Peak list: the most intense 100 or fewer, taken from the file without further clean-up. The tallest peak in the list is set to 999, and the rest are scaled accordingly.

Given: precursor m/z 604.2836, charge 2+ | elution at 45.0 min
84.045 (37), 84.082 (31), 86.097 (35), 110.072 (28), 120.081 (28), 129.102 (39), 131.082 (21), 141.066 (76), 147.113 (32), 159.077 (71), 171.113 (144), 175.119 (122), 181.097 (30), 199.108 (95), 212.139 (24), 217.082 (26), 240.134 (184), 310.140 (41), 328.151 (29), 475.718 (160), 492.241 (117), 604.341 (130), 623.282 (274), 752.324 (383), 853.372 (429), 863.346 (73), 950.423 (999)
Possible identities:
- GTVPTEMSTER - 99%
PTMs: none | Calculated mass: 1206.5551 Da | Explained intensity: 88% | Precursor neutral mass: 1206.553 Da | Order taken from the database: G1-T2, S8-E10
Peak labels: [(950.42, "y8"), (853.37, "y7"), (752.32, "y6"), (623.28, "y5"), (240.13, "b3-H2O"), (475.72, "y8++"), (171.11, "internal PT-CO"), (175.12, "y1"), (492.24, "y4"), (199.11, "internal PT"), (141.07, "b2-H2O"), (159.08, "b2"), (310.14, "internal PTE-H2O"), (84.05, "E-H2O immonium"), (181.10, "internal PT-H2O"), (328.15, "internal PTE"), (131.08, "a2")]

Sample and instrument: Cleavage enzyme: trypsin. Analysis was carried out on Q Exactive Plus.